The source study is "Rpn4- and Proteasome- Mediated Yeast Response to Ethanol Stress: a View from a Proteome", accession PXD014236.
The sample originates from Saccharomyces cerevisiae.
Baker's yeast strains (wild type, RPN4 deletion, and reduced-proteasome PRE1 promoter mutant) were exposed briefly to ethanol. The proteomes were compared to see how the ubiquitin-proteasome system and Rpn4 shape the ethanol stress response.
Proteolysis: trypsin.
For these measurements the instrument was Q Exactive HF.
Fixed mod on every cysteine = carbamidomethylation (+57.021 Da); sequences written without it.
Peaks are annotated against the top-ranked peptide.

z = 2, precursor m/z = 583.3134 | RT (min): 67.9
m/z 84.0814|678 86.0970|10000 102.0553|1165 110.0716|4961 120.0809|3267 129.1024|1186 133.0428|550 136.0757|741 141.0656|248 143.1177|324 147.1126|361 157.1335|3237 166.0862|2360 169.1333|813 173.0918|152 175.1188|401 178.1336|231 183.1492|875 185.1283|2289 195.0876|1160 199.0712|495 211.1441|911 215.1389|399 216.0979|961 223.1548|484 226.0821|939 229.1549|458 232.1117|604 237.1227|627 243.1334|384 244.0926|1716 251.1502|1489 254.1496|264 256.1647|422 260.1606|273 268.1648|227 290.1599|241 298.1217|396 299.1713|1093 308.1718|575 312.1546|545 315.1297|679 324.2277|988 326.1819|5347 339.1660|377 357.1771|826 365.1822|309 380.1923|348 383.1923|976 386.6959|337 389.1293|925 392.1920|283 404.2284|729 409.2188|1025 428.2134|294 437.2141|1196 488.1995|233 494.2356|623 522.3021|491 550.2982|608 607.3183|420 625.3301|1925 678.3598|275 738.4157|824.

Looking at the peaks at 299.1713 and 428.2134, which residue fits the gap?
The interval measures 129.0421 and matches glutamate (E), residue mass 129.0426.

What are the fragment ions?
326.1819: y3 | 625.3301: y6 | 738.4157: y7 | 185.1283: b2 | 299.1713: b3 | 428.2134: b4 | 308.1718: y3-H2O | 550.2982: y5-H2O | 607.3183: y6-H2O | 157.1335: a2 | 195.0876: int HG | 215.1389: int EL-CO | 216.0979: int NE-CO | 223.1548: int LH-CO | 226.0821: int NE-H2O | 243.1334: int EL | 244.0926: int NE | 251.1502: int LH | 315.1297: int ANE | 339.1660: int NEL-H2O | 357.1771: int NEL | 380.1923: int ELH | 437.2141: int GELH | 86.0970: imm. L/I | 102.0553: imm. E | 110.0716: imm. H

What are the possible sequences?
LANELGELHGL
Estimated probability: 98%

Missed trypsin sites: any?
No, none.

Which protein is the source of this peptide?
Ribosomal RNA-processing protein 1 (RRP1, P35178), residues 65 to 75.